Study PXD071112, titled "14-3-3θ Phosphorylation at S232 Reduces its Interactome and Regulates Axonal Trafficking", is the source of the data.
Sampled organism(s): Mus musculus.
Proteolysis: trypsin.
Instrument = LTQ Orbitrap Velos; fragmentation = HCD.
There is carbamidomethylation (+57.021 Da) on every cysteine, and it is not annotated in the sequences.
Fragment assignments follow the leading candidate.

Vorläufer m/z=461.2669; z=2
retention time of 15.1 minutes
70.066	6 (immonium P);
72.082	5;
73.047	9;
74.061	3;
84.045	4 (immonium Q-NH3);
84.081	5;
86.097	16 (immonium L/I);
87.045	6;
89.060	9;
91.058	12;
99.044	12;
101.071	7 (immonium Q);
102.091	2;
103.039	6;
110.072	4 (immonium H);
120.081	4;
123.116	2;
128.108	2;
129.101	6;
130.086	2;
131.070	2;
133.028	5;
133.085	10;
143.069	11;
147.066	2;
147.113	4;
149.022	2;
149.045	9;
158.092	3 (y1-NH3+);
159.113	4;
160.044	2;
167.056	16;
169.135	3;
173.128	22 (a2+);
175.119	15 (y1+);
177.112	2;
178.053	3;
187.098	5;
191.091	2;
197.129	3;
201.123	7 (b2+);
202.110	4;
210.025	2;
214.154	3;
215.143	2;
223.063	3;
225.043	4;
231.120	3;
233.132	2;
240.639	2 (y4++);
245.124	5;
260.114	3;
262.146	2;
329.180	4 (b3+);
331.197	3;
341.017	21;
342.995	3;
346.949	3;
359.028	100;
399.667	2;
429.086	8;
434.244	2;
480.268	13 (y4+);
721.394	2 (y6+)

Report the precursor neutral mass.
920.519 Da; that is (m/z − 1.00728) times 2.

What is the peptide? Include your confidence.
SIQIPAHR
Match probability: 0.98

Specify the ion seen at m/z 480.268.
You are looking at y4+ at m/z 480.268, which corresponds to the last 4 residues (PAHR), charge 1+.

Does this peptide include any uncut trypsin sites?
No site was missed.

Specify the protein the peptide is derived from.
DENN domain containing 4A (Dennd4a, E9Q8V6), residues 1561 to 1568.